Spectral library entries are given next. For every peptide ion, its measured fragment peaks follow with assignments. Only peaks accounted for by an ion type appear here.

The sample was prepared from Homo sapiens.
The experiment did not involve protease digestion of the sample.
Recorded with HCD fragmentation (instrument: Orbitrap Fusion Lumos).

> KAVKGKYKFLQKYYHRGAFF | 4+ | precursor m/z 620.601
    [110.071,51] = H immonium
    [120.081,100] = F immonium
    [136.076,100] = Y immonium
    [166.086,52] = y1
    [452.294,21] = b8^2
    [685.036,20] = y16^3
    [685.367,28] = y16^3 M+1
    [715.374,24] = y11^2
    [727.731,34] = y17^3
    [734.372,52] = y6
    [760.755,43] = y18^3
    [772.105,21] = b19^3
    [772.443,39] = b19^3 M+1
    [784.434,69] = y19^3
    [788.904,60] = y12^2
    [852.957,24] = y13^2
    [897.439,61] = y7
    [1027.045,33] = y16^2
    [1060.501,46] = y8
Certainty: 0.99

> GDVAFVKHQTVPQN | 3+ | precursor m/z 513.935
    [110.071,10] = H immonium
    [120.081,21] = F immonium
    [133.061,100] = y1
    [145.061,7] = a2
    [173.056,14] = b2
    [198.124,8] = PQ-28 internal
    [226.119,46] = PQ internal
    [244.093,11] = y2-17
    [244.129,6] = a3
    [272.124,38] = b3
    [318.181,5] = VAF internal
    [341.145,59] = y3-17
    [343.162,21] = b4
    [358.172,27] = y3
    [490.230,14] = b5
    [491.759,7] = b9^2
    [495.265,5] = KHQT internal
    [533.277,17] = b10-18^2
    [542.281,16] = b10^2
    [582.811,17] = b11-18^2
    [589.295,7] = b6
    [590.811,8] = y10-17^2
    [591.817,24] = b11^2
    [626.333,9] = y11-17^2
    [631.335,8] = b12-18^2
    [640.345,6] = b12^2
    [704.370,6] = b13^2
    [836.441,6] = b8-18
    [1182.626,18] = b11
Certainty: 0.99